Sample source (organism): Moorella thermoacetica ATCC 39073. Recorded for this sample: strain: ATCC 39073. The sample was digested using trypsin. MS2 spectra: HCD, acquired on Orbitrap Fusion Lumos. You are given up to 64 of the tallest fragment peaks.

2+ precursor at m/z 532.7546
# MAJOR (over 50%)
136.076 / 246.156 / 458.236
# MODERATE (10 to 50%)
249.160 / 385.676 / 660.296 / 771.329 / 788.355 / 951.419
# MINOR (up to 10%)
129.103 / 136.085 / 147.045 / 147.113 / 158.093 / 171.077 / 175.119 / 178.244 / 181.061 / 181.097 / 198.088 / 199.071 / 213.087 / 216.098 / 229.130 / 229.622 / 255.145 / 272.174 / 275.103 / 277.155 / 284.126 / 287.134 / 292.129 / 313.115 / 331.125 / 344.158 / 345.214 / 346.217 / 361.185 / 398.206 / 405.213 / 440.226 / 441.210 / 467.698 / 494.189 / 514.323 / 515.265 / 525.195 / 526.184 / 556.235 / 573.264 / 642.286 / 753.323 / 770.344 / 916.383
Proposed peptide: IYQSDPDAR
P(correct): 0.50
Close rivals: LYQSDPDAR - 0.50
Observed mass: 1063.495 Da
Assignments under the best match:
  136.076 immonium Y
  158.093 y1-NH3
  175.119 y1
  198.088 internal QS-H2O
  213.087 internal DP
  216.098 internal QS
  229.130 y2-NH3
  229.622 y4++
  246.156 y2
  249.160 a2
  277.155 b2
  284.126 internal PDA
  287.134 y5++
  292.129 internal YQ
  313.115 internal QSD-H2O
  331.125 internal QSD
  344.158 y3-NH3
  361.185 y3
  385.676 y7-H2O++
  405.213 b3
  440.226 y4-H2O
  441.210 y4-NH3
  458.236 y4
  467.698 y8-NH3++
  494.189 internal YQSD
  556.235 y5-NH3
  573.264 y5
  642.286 y6-H2O
  660.296 y6
  770.344 y7-H2O
  771.329 y7-NH3
  788.355 y7
  951.419 y8